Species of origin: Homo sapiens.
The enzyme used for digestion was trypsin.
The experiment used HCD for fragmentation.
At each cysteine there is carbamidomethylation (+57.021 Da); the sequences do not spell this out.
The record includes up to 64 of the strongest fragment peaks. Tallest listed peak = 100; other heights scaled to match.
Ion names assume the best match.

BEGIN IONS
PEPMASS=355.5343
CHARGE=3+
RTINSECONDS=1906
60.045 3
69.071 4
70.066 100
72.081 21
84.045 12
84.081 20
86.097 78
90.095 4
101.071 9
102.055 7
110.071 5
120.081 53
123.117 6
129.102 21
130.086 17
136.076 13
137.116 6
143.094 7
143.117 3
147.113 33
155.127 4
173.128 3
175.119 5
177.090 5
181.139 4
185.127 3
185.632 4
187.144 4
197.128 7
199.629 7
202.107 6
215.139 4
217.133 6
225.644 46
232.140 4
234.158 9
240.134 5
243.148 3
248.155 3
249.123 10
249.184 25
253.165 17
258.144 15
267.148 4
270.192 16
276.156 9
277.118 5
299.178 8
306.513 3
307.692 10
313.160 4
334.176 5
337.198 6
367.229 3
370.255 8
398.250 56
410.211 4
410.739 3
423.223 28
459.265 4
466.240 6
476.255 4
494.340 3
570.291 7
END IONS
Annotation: 147.113 [y1] | 276.156 [y2] | 423.223 [y3] | 570.291 [y4] | 334.176 [y5(2+)] | 476.255 [y7(2+)] | 270.192 [b2] | 398.250 [b3] | 199.629 [b3(2+)] | 248.155 [b4(2+)] | 129.102 [y1-H2O] | 130.086 [y1-NH3] | 258.144 [y2-H2O] | 253.165 [b2-NH3] | 370.255 [a3] | 249.123 [internal FQ[+0.9840]-CO] | 277.118 [internal FQ[+0.9840]] | 70.066 [imm(P)] | 84.045 [imm(Q-NH3)] | 84.081 [imm(K-NH3)] | 86.097 [imm(L/I)] | 101.071 [imm(Q)] | 120.081 [imm(F)]
Sequence: LRQPFFQ[+0.9840]K
Match probability: 99%
Modified residues: deamidation on Q7
Calculated mass: 1063.5815 Da
Mass error: -0.4 ppm
Explained intensity: 65%
Observed mass: 1063.581 Da